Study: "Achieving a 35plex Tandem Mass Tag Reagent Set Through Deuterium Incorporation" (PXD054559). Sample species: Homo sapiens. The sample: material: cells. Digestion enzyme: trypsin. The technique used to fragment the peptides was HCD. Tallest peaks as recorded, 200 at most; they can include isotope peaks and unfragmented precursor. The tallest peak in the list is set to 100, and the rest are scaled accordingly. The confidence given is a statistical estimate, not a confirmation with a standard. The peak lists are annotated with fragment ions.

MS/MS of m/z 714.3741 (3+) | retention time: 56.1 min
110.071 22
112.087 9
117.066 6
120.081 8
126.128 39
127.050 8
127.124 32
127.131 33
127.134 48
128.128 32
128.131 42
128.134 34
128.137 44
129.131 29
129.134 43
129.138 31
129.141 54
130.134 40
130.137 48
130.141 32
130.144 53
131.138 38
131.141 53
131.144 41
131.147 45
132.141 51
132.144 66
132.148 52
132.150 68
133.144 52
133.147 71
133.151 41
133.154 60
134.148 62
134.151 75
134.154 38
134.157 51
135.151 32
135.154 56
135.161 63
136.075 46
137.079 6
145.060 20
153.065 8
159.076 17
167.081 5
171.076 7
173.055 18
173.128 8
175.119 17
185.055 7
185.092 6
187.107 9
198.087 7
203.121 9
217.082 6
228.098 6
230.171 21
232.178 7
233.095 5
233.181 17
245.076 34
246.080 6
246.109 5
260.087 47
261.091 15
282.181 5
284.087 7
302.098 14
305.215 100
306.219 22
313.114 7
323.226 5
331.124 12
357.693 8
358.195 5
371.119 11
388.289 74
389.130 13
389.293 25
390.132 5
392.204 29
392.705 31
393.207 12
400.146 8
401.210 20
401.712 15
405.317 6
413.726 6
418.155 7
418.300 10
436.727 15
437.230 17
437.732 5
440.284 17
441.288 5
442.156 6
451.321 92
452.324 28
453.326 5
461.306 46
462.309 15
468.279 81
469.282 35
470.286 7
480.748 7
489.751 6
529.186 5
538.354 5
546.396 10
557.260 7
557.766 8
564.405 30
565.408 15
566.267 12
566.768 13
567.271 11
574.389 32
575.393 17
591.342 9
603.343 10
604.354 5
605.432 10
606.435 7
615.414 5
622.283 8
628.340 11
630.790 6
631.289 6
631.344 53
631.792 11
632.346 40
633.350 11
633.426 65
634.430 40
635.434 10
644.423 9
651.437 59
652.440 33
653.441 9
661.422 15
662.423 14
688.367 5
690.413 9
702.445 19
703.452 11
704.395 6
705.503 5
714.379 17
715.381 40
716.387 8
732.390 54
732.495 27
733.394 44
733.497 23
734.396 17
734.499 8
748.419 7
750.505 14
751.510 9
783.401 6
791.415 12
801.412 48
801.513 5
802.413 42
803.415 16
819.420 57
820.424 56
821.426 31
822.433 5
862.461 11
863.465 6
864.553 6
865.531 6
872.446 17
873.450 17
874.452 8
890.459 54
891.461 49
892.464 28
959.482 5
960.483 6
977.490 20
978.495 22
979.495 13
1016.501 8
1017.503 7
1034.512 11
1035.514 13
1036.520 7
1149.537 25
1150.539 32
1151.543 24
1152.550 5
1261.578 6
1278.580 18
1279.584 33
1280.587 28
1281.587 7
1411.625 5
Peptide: no reliable match
Neutral mass: 2140.100 Da